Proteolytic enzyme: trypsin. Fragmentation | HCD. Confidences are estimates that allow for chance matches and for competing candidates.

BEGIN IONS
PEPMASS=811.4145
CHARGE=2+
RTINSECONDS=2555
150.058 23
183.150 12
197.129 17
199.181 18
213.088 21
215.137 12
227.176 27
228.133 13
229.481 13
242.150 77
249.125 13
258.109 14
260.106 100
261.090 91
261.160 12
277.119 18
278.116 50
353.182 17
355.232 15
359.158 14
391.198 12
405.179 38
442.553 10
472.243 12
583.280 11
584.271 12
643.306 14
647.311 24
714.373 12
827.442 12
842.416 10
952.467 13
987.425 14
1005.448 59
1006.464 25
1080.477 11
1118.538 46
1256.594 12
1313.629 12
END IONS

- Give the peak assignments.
  y1 (150.058), y2 (278.116), y3 (391.198), b2 (277.119), b3 (405.179), b5 (647.311), b8 (1005.448), b9 (1118.538), y2-H2O (260.106), y2-NH3 (261.090), b8-H2O (987.425), a2 (249.125), internal-LL-CO (199.181), internal-LL (227.176), internal-QL (242.150), internal-EQ (258.109), internal-QLL (355.232), internal-TEQ (359.158), internal-QLET (472.243)

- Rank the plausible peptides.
  FEQLETEQLLLQM
Est. probability: 0.99

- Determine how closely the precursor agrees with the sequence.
  Calculated m/z: 811.4107; error: +4.6 ppm.